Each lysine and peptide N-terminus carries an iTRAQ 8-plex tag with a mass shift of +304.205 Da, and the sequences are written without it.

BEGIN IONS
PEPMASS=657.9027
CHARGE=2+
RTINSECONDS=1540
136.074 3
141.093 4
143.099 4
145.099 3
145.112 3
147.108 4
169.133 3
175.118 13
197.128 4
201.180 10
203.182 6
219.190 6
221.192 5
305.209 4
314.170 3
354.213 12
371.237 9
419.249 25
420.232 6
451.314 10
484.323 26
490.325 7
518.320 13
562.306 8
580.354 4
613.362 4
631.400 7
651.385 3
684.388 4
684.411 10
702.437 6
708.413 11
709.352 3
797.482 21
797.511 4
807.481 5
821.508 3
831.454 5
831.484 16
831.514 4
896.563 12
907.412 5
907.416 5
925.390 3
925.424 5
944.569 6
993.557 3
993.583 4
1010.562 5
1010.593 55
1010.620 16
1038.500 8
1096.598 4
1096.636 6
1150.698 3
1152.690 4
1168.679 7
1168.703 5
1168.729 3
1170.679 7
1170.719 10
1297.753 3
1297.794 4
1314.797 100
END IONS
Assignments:
175.118  y1+ +R
371.237  y3+ +PV
484.323  y4+ +I
613.362  y5+ +E
684.411  y6+ +A
797.482  y7+ +I
896.563  y8+ +V
419.249  b1+ +N
518.320  b2+ +V
631.400  b3+ +I
702.437  b4+ +A
831.484  b5+ +E
944.569  b6+ +I
354.213  y3-NH3+
490.325  a2+
1314.797  prec+
314.170  internal IAE
305.209  cleaved tag
Best candidate: NVIAEIPVR (confident)
Chemical formula: C52[13C]7H103N16[15N]O16; Intensity explained: 50%; Bond coverage: 7 of 8; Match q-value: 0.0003; Organism: Thermococcus eurythermalis; Order taken from the database: P7-V8

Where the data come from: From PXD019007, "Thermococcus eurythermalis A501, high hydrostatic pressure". Source species: Thermococcus eurythermalis. Experimental condition: strain: A501; material: cells; medium: Thermococcales rich medium; genome: CP008887-CP008888. Peptides were produced with trypsin as the protease. MS/MS acquired on TripleTOF 5600.